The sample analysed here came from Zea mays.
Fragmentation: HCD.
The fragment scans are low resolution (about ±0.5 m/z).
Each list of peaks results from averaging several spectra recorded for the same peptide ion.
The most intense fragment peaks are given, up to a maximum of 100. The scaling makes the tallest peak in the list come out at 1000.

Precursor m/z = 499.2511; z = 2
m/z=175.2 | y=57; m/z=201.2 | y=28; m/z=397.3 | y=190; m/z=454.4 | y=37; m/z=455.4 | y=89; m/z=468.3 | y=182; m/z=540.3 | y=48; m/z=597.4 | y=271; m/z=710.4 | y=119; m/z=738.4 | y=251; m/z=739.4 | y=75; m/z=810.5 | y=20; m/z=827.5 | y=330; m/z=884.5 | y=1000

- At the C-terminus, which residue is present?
  Lysine, written K.

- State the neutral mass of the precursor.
  Computed: 996.488 Da. Method: (m/z − 1.00728) × 2.

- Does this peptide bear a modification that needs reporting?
  Nope.

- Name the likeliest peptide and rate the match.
  LGDDEAHLK
P(correct): 0.99

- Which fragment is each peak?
  884.5 y8 | 827.5 y7 | 597.4 y5 | 738.4 b7 | 397.3 y3 | 468.3 y4 | 710.4 a7 | 739.4 b7 13C | 810.5 y7-17

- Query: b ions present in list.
  b7.

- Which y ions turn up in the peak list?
  y3, y4, y5, y7 and y8.

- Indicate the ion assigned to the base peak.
  The identity of the m/z 884.5 peak is y8: the last 8 residues (GDDEAHLK), charge 1+.